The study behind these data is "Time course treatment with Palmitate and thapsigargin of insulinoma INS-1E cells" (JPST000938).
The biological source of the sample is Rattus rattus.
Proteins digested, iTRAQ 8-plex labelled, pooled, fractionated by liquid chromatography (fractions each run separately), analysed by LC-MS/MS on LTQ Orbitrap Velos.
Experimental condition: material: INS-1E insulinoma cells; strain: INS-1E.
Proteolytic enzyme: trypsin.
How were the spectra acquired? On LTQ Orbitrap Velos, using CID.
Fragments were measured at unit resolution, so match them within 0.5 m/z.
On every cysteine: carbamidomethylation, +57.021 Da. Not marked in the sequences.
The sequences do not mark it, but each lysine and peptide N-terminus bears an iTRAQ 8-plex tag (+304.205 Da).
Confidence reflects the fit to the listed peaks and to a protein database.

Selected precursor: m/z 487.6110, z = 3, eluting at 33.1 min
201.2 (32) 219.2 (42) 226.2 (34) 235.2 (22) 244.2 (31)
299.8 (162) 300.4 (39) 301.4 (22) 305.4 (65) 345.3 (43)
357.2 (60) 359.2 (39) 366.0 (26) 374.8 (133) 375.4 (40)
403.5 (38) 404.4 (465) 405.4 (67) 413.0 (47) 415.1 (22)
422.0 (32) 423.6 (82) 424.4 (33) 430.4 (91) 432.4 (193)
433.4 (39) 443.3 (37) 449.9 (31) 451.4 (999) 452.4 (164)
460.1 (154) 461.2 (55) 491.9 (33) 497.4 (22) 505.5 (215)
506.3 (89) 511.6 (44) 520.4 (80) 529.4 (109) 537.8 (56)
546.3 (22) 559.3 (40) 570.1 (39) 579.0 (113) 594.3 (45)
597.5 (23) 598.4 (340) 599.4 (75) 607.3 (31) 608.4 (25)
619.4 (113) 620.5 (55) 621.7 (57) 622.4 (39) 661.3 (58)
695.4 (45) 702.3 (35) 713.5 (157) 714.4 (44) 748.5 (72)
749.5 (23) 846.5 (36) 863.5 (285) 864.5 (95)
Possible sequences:
1. VTNEDFK, probability 0.98
Mods: only the fixed ones
Formula: C51[13C]14H105N15[15N]2O20
Explained intensity: 66%
Backbone bonds with an ion: 5 of 6
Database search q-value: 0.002
Fragment matches:
451.4: y1
598.4: y2
299.8: y2^2
713.5: y3
529.4: y6^2
404.4: b1
619.4: b3
748.5: b4
374.8: b4^2
863.5: b5
432.4: b5^2
695.4: y3-H2O
520.4: y6-H2O^2
505.5: b2 or b6^2
405.4: b1+i
452.4: y1+i
599.4: y2+i
620.5: b3+i
714.4: y3+i
749.5: b4+i
864.5: b5+i